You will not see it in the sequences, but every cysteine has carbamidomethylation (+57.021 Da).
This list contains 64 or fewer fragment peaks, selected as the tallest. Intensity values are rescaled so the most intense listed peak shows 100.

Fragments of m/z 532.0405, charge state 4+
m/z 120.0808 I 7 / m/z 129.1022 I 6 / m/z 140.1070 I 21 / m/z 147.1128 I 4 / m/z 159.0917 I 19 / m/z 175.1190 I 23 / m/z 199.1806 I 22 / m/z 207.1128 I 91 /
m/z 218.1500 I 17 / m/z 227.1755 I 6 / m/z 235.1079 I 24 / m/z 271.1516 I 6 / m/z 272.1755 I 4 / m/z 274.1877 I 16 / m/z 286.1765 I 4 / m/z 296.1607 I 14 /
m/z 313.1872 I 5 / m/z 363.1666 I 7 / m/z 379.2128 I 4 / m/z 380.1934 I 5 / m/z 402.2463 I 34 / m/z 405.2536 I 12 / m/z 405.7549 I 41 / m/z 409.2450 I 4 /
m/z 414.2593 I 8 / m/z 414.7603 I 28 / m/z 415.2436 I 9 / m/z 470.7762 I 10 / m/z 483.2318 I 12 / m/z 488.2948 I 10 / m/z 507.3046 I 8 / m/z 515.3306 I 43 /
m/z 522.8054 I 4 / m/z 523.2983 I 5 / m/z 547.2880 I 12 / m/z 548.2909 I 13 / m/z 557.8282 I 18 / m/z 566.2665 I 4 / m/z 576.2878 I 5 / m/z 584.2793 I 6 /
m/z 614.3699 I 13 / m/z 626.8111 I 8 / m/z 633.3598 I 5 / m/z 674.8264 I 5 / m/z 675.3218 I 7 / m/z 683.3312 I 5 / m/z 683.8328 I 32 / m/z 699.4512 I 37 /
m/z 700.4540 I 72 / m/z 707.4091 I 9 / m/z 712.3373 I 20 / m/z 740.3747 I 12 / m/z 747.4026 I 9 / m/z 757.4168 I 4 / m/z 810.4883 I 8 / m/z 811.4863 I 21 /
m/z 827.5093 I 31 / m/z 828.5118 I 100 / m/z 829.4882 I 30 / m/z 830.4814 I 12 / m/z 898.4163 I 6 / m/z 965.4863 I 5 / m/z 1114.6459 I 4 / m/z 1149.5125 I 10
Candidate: RNPDTQWITK(+56.03)PVHK(+56.03)HR (90%)
Mass error: -0.6 ppm; Explained intensity: 15%; Cleavages seen: 10 of 15; From protein: Large ribosomal subunit protein eL15 (RPL15, P61313); Neutral mass: 2124.133 Da; Order not shown by the fragments: R1-N2, P3-D4, P11-V12, H13-H15
Marked peaks: 175.1190: y1, 633.3598: y4, 415.2436: y6 2+, 507.3046: y7 2+, 1114.6459: y8, 557.8282: y8 2+, 614.3699: y9 2+, 707.4091: y10 2+, 271.1516: b2, 483.2318: b4, 584.2793: b5, 712.3373: b6, 898.4163: b7, 566.2665: b5-H2O, 159.0917: imm. W

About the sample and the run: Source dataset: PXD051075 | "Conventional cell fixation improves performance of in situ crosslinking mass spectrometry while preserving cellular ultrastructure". The study covers Escherichia coli and Homo sapiens. Experimental condition: strain: A549; material: cells; treatment: 4% formaldehyde fixation; dose: 1 mM labeling reagent; time: 30 min labeling; medium: Ham's F-12K with 10% FBS. Digestion protease: trypsin. Instrument: Orbitrap Eclipse (fragmentation by HCD).